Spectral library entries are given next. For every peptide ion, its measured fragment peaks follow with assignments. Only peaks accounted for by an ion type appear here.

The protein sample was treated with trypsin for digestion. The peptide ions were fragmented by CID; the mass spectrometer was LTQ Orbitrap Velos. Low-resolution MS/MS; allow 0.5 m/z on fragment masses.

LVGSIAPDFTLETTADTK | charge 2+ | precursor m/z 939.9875
442.3 4 a5
452.3 5 b5-H2O
470.4 3 b5
513.4 2 a6
523.3 11 b6-H2O
524.4 3 b6-H2O isotope
541.3 6 b6
636.4 5 y6
670.1 12 y12 2+
705.6 7 y13 2+
765.5 3 y7
834.2 8 y16 2+
878.5 4 y8
882.5 2 b9-H2O
979.6 6 y9
980.7 3 y9 isotope
1126.6 3 y10
1225.7 2 b12-H2O
1320.7 2 y12-H2O
1338.7 100 y12
1339.8 54 y12 isotope
1409.8 45 y13
1410.8 27 y13 isotope
1522.8 5 y14
1523.9 4 y14 isotope
1631.9 3 b16
1667.0 3 y16
1667.9 3 y16 isotope
Conf.: very high